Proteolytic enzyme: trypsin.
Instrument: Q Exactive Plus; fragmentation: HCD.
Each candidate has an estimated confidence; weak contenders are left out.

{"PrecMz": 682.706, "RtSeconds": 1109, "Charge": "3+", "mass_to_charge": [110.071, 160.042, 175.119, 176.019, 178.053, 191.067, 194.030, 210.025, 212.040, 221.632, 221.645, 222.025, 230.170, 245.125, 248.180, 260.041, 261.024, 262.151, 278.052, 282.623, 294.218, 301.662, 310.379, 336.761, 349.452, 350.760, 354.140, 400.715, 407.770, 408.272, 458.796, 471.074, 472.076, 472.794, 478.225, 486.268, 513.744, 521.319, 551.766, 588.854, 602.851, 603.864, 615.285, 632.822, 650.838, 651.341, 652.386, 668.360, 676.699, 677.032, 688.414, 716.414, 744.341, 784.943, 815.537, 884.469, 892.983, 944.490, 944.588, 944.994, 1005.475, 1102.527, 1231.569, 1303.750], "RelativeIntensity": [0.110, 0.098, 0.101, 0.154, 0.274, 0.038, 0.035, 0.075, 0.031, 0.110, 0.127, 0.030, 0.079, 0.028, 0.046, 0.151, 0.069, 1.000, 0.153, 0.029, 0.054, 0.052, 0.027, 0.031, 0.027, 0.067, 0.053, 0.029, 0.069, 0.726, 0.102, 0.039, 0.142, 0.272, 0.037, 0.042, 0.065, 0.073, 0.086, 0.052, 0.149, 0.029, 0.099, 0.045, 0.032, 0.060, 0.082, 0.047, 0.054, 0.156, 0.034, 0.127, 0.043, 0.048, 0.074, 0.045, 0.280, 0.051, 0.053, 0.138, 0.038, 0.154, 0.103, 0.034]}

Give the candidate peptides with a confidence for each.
{"(tmt)-K(tmt)LDEPYVQHTDSR": "99%"}

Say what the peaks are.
{"262.151": "y2", "408.272": "b3++", "892.983": "b11++", "472.794": "b4++", "677.032": "prec-NH3+++", "1102.527": "y9", "602.851": "b6++", "716.414": "b8++", "110.071": "imm H", "1231.569": "y10", "175.119": "y1", "615.285": "y5", "551.766": "y9++", "652.386": "b7++", "230.170": "intact tag", "815.537": "b3", "521.319": "b5++", "350.760": "b2++", "294.218": "b1++", "676.699": "prec-H2O+++", "944.588": "b4", "354.140": "internal-HTD", "784.943": "b9++", "884.469": "b11-NH3++", "1005.475": "y8", "478.225": "y4", "245.125": "y2-NH3"}

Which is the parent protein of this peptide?
Signal peptidase I (lepB, A0A6P1ZBY3), residues 118 to 130.

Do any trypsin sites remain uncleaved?
1, after K1.

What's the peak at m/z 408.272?
m/z 408.272 corresponds to b3++, i.e. the first 3 residues (KLD), charge 2+.

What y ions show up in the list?
y1, y2, y4, y5, y8, y9 and y10.